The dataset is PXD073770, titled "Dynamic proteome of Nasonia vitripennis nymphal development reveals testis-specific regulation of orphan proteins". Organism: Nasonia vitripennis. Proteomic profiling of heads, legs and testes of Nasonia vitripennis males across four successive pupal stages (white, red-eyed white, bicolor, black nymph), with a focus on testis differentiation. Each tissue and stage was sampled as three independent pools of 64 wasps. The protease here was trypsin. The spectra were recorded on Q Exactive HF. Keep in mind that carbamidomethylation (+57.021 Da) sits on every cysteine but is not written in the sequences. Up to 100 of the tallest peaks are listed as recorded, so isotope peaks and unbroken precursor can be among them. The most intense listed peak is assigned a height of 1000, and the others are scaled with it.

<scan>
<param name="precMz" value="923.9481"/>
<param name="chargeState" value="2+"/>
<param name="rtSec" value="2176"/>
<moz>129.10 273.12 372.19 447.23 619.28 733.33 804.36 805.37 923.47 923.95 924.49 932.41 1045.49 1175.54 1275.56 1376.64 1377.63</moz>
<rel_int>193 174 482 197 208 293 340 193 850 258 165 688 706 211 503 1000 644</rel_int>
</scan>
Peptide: VTGNVTTELQANGDSQGR
Chance of being right: 90%
Also possible: none found
Mass error: -0.0 ppm | Organism: Nasonia vitripennis | Precursor neutral mass: 1845.882 Da | Order taken from the database: V1-N4, T7-E8, G13-D14, S15-R18
What each peak is:
int(TGN) 273.12
b4 372.19
y4 447.23
y6 619.28
y7 733.33
y8 804.36
y9 932.41
y10 1045.49
y12 1275.56
y13 1376.64